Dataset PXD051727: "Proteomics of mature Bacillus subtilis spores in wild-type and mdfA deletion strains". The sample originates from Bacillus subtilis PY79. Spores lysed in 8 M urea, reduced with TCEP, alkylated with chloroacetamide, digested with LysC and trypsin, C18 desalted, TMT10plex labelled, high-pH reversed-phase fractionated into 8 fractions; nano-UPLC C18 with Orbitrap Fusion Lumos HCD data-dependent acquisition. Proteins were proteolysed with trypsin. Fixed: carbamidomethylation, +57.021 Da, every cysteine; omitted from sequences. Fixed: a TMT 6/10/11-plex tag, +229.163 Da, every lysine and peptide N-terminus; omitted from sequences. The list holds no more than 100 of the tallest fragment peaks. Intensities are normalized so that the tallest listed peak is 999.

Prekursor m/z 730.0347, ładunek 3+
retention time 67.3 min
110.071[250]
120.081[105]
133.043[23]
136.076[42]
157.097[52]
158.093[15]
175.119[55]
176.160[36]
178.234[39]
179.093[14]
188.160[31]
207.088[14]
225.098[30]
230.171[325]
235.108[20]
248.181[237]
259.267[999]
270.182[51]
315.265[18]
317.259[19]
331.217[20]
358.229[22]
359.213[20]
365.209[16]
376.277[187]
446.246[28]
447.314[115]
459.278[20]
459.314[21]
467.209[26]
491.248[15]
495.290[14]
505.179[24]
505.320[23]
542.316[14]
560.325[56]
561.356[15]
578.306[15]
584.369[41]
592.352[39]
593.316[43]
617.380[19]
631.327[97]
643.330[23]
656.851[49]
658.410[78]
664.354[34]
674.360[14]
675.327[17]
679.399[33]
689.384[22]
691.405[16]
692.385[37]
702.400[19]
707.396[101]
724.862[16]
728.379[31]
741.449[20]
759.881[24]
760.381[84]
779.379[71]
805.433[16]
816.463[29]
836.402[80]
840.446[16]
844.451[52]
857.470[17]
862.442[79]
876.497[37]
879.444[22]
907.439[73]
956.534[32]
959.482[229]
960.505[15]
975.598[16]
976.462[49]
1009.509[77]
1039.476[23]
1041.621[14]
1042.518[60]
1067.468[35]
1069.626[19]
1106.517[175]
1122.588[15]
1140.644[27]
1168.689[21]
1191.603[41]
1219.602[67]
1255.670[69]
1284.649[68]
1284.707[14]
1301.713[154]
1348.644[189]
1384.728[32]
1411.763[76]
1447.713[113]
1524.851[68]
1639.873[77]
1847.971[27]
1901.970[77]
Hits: {"QTTFHDM[Oxidation]IEVALHSVSQ": 0.99}
Elemental formula: C92[13C]4H151N24[15N]O31S
Monoisotopic mass: 2187.0833 Da
Intensity explained: 32%
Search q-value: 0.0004
Source protein: Purine nucleoside phosphorylase DeoD-type (deoD, O34925)
Taxon: Bacillus subtilis
Residues the ladder does not order: L12-Q17
Annotation:
mz,ion
110.071,imm(H)
120.081,imm(F)
230.171,intact tag
358.229,b1
459.278,b2
542.316,b3-18
560.325,b3
679.399,a4
689.384,b4-18
707.396,b4
759.881,b11(2+)
816.463,a5
844.451,b5
959.482,b6
1042.518,b7-64
1106.517,b7
1191.603,a8
1219.602,b8
1284.649,b9-64
1348.644,b9
1447.713,b10